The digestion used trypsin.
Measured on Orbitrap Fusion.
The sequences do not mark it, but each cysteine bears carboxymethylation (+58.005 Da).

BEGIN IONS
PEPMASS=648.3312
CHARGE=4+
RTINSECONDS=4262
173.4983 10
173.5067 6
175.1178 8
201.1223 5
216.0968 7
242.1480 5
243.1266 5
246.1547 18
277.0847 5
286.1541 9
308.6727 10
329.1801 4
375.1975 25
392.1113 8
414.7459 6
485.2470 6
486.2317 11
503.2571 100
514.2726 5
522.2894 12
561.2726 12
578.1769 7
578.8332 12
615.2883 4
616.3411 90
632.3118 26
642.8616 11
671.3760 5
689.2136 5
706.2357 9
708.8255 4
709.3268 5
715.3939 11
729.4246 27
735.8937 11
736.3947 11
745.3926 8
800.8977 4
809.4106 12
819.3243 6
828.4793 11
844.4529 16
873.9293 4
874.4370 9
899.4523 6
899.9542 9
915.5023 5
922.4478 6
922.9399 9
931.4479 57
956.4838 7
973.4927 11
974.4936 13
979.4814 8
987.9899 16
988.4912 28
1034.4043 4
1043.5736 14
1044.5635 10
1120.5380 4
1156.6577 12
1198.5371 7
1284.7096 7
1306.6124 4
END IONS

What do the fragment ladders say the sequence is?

The precursor at m/z 648.3312, charge 4+, has a neutral mass of 2589.296 Da.

y series, C-terminal end first, starting from the mass of water plus a proton (19.018):
y1 175.1178: +156.1000 = R
y2 246.1547: +71.0369 = A
y3 375.1975: +129.0428 = E
y4 503.2571: +128.0596 = Q
y5 616.3411: +113.0840 = L/I
y6 729.4246: +113.0835 = L/I
y7 844.4529: +115.0283 = D
y8 973.4927: +129.0398 = E
y9 1120.5380: +147.0453 = M(+15.99)
y(n) 1306.6124: +186.0744 = possibly W, or A + D, or E + G
Spacing between the final y ion and MH+: 1283.69 = an unassigned stretch

b series | from N-terminus | start H+ (1.007):
b(n) 715.3939: +714.3866 = an unassigned stretch
b(n) 828.4793: +113.0854 = L/I
b(n) 915.5023: +87.0230 = S
b(n) 1043.5736: +128.0713 = Q
b(n) 1156.6577: +113.0841 = L/I
b(n) 1284.7096: +128.0519 = Q

Sequence with mass gaps: {714.3866}LSQLQ{186.0744}M[Oxidation]EDLLQEAR. Read L as L or I.

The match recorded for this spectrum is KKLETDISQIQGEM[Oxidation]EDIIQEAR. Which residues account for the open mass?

714.3866 = KKLETD (calculated 714.391)
186.0744 = GE (calculated 186.064)
The peptide's calculated mass is 2589.296 Da.

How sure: 0.99
Fragment matches:
| m/z | ion |
|---|---|
| 503.2571 | y4 |
| 616.3411 | y5 |
| 931.4479 | b16++ |
| 988.4912 | b17++ isotope |
| 729.4246 | y6 |
| 375.1975 | y3 |
| 246.1547 | y2 |
| 987.9899 | b17++ |
| 844.4529 | y7 |
| 1043.5736 | b9 |
| 974.4936 | y8 isotope |
| 578.8332 | b10++ |
| 809.4106 | b14++ |
| 1156.6577 | b10 |
| 522.2894 | b9++ |
| 973.4927 | y8 |
| 642.8616 | b11++ |
| 828.4793 | b7 |
| 735.8937 | b13++ |
| 736.3947 | b13++ isotope |
| 715.3939 | b6 |
| 486.2317 | y4-NH3 |
| 308.6727 | y5++ |
| 922.9399 | b16-NH3++ |
| 392.1113 | internal-M[Oxidation]ED |
| 979.4814 | b17-NH3++ |
| 175.1178 | y1 |
| 216.0968 | internal-SQ |
| 1284.7096 | b11 |
| 414.7459 | b7++ |
| 922.4478 | b16-H2O++ |
| 485.2470 | y4-H2O |
| 277.0847 | internal-EM[Oxidation] |
| 243.1266 | y4-H2O++ |
| 201.1223 | internal-IS |
| 242.1480 | internal-QI |
| 915.5023 | b8 |
| 671.3760 | b12++ |
| 709.3268 | y12-NH3++ |
| 329.1801 | internal-ISQ |
| 708.8255 | y12-H2O++ |
| 1120.5380 | y9 |
| 873.9293 | b15++ |
| 800.8977 | b14-NH3++ |
| 1306.6124 | y11 |